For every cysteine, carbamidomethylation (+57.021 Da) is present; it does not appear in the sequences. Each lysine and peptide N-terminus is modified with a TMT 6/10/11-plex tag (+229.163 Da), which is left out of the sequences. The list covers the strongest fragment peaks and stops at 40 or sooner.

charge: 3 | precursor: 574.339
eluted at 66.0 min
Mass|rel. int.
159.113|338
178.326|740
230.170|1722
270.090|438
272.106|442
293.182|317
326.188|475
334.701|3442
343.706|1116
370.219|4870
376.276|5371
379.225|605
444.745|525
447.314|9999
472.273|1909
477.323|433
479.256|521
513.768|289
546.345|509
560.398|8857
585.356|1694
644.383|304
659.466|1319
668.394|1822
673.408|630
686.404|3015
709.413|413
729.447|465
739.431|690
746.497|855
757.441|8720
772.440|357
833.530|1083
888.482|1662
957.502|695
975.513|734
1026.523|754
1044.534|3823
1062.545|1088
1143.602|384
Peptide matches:
  NQLTAMSSVLAK | confident
Mods: only the fixed ones; Matched intensity: 76%; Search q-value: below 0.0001; From protein: Eukaryotic translation initiation factor 3 subunit A (EIF3A, Q14152); Species: Homo sapiens
Assignments:
- y2, 447.314
- y3, 560.398
- b5, 757.441
- y1, 376.276
- b8-18, 1044.534
- b4, 686.404
- b2, 472.273
- b4-18, 668.394
- whole tag, 230.170
- b3, 585.356
- b6, 888.482
- y4, 659.466
- b8, 1062.545
- y6, 833.530
- y5, 746.497
- b7, 975.513
- b7-18, 957.502
- b5-18, 739.431
- a5, 729.447
- b9-18, 1143.602

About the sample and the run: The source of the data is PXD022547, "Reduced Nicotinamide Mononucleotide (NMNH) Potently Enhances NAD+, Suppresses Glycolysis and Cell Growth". This sample is of Homo sapiens origin. Recorded for this sample: material: cultured cells. Proteins were subjected to digestion with trypsin. Spectra were acquired by HCD fragmentation; the instrument was Orbitrap Fusion Lumos.